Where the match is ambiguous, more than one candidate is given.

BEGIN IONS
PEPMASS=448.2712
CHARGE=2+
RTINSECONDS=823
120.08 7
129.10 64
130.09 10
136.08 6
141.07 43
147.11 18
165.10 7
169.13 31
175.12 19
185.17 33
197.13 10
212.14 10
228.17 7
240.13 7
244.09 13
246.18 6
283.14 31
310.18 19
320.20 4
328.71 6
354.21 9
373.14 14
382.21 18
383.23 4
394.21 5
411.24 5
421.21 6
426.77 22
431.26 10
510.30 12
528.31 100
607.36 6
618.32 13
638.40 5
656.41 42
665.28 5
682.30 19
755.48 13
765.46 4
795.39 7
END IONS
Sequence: [Carbamyl]-PVKPGQVK
Confidence: very strong
Modified residues: carbamylation on the N-terminus | Share of listed intensity explained: 59% | Protein: Osteoclast-stimulating factor 1 (OSTF1, Q92882) | Location: 8-15 | Precursor neutral mass: 894.528 Da | Order not fixed by the main ion series: G5-Q6
Labelled peaks: {"129.10": "y1-H2O", "130.09": "y1-NH3", "141.07": "b1", "147.11": "y1", "212.14": "a2", "228.17": "y2-H2O", "240.13": "b2", "246.18": "y2", "283.14": "int PGQ", "320.20": "y6-NH3(2+)", "328.71": "y6(2+)", "382.21": "int PGQV", "411.24": "int KPGQ", "431.26": "y4", "528.31": "y5", "656.41": "y6", "755.48": "y7"}

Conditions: The material is from Homo sapiens. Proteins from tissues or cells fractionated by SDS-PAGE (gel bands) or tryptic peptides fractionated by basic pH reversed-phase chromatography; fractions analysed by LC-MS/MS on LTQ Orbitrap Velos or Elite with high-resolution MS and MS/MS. Experimental condition: clinical group: histologically normal; time: adult; material: monocytes; extract: basic reversed-phase peptide fractionation; method: basic reversed-phase fractionation, LTQ Orbitrap Elite; fraction: 27. The digesting enzyme was trypsin. Precursors were fragmented using HCD.